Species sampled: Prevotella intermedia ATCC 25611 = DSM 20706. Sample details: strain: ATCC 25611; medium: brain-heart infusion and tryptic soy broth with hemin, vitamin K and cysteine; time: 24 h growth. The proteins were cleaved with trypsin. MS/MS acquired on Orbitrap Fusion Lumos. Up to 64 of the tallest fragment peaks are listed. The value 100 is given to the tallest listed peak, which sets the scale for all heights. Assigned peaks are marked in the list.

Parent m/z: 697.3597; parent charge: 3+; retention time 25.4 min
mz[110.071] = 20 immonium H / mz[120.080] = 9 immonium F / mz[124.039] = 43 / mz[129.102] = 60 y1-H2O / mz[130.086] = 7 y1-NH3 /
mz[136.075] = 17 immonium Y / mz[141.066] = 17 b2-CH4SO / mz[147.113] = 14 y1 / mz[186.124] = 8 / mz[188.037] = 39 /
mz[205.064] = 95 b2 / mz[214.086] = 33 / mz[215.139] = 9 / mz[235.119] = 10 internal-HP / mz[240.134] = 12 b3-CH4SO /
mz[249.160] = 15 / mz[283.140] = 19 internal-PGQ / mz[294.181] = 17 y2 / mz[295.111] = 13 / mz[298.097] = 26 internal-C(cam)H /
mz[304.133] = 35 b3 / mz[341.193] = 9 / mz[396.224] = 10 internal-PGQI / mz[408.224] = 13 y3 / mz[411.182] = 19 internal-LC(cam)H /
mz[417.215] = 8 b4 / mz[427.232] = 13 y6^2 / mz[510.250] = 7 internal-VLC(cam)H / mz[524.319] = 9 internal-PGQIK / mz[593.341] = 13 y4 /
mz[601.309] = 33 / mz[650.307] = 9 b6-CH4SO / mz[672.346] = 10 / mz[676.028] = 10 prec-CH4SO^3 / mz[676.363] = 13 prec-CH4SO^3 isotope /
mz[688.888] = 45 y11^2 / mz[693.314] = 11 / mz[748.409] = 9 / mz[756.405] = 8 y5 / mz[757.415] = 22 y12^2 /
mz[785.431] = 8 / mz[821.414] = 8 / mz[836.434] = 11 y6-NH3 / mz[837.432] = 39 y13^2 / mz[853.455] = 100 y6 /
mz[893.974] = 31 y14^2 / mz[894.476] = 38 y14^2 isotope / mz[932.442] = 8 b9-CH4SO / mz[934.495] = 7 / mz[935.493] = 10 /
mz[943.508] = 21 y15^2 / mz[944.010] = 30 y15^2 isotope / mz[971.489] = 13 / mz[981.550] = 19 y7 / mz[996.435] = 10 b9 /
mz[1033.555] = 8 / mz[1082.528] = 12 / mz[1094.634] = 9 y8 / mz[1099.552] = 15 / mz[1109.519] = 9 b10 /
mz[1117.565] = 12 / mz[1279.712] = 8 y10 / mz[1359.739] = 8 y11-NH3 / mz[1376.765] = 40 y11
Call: GM(ox)VLC(cam)HPGQIKPYK(cam)NFK
Confidence: 0.90
Modifications: oxidation on M2, carbamidomethylation on C5 and carbamidomethylation on K14 | Monoisotopic mass: 2089.0601 Da | Mass error: -1.4 ppm | Share of listed intensity explained: 74% | Backbone bonds with an ion: 14 of 16 | Source protein: Elongation factor Tu (tuf, A0A2G9IHV0) | Protein positions: 291-307 | Species: Prevotella intermedia